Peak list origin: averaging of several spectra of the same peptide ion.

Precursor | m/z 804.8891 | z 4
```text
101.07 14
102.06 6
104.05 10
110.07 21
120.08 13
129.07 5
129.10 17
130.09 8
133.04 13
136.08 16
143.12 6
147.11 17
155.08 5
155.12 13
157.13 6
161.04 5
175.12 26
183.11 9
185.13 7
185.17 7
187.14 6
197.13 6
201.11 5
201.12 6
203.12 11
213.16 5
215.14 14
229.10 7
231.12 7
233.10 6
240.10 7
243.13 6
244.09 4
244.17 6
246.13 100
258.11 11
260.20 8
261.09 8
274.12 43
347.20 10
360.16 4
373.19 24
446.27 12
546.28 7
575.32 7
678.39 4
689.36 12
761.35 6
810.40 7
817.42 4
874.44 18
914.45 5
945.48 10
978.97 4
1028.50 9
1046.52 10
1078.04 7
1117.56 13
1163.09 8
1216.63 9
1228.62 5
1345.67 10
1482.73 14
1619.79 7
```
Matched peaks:
imm(Q): 101.07
imm(E): 102.06
imm(M): 104.05
imm(H): 110.07
int. AG: 129.07
a1: 133.04
y1: 175.12
int. LV-CO: 185.17
int. VM-CO: 203.12
int. LV: 213.16
int. VM: 231.12
int. ME-CO: 233.10
int. EQ-H2O: 240.10
int. NE: 244.09
a2: 246.13
int. EQ: 258.11
int. ME: 261.09
b2: 274.12
y3: 347.20
int. VME: 360.16
b3: 373.19
y4: 446.27
y5: 575.32
y6: 689.36
y15++: 810.40
y7: 817.42
y8: 874.44
y17++: 914.45
y9: 945.48
y18++: 978.97
y19++: 1028.50
y10: 1046.52
y20++: 1078.04
y11: 1117.56
y22++: 1163.09
y12: 1216.63
y23++: 1228.62
y13: 1345.67
y14: 1482.73
y15: 1619.79
Top candidate: C(cam)LVMEQMGLVVEAHHHEVATAGQNEVATR, 99%
Mods: carbamidomethylation on C1 | Chemical formula: C134H218N42O44S3 | Calculated mass: 3215.5274 Da | Explained intensity: 72% | Cleavages seen: 22 of 28 | Protein: Glutamine synthetase (glnA, P0A9C5) | Position in protein: 197-225 | Species: Escherichia coli | Order taken from the database: C1-L2, M4-Q6, G8-L9, A13-H14, A27-T28

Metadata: The sample was sourced from Escherichia coli. Fragmentation by HCD.